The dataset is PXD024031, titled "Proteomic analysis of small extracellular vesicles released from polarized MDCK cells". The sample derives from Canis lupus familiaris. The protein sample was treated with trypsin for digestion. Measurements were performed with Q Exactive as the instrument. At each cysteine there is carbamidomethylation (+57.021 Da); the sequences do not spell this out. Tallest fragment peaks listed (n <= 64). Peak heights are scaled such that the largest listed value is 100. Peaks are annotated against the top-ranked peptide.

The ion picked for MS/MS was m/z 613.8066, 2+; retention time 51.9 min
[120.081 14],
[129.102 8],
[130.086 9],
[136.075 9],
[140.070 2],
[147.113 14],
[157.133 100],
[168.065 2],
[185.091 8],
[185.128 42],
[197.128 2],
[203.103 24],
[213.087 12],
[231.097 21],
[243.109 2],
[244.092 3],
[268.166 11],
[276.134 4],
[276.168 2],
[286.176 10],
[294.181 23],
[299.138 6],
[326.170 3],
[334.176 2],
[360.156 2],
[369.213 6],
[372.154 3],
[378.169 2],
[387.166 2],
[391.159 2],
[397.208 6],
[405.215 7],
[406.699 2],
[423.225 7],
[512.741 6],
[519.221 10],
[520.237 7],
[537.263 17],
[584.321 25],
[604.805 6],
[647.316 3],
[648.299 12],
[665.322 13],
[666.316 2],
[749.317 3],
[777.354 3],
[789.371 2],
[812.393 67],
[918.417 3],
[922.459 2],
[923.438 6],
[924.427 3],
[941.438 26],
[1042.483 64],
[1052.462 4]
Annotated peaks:
Imm-F 120.081
y1-H2O 129.102
y1-NH3 130.086
y1 147.113
a2 157.133
b2 185.128
internal-TE-CO 203.103
internal-TE-H2O 213.087
internal-TE 231.097
internal-QN 243.109
internal-NE 244.092
b3-H2O 268.166
internal-FQ 276.134
y2-H2O 276.168
b3 286.176
y2 294.181
internal-QNE 372.154
internal-NEF 391.159
b4-H2O 397.208
y3-H2O 405.215
y6 2+ 406.699
y3 423.225
y8-H2O 2+ 512.741
internal-EFQN 519.221
y4-NH3 520.237
y4 537.263
precursor-H2O 2+ 604.805
y5-H2O 647.316
y5-NH3 648.299
y5 665.322
y6 812.393
y7 941.438
y8 1042.483
Interpretation: ALTEFQNEFK
Confidence in the match: 0.99
Other contenders: none close
PTMs: none
Elemental formula: C56H83N13O18
Theoretical neutral mass: 1225.5979 Da
Mass error: +0.6 ppm
Explained intensity: 85%
Backbone bonds with an ion: 8 of 9
Species: Canis lupus
Neutral mass: 1225.599 Da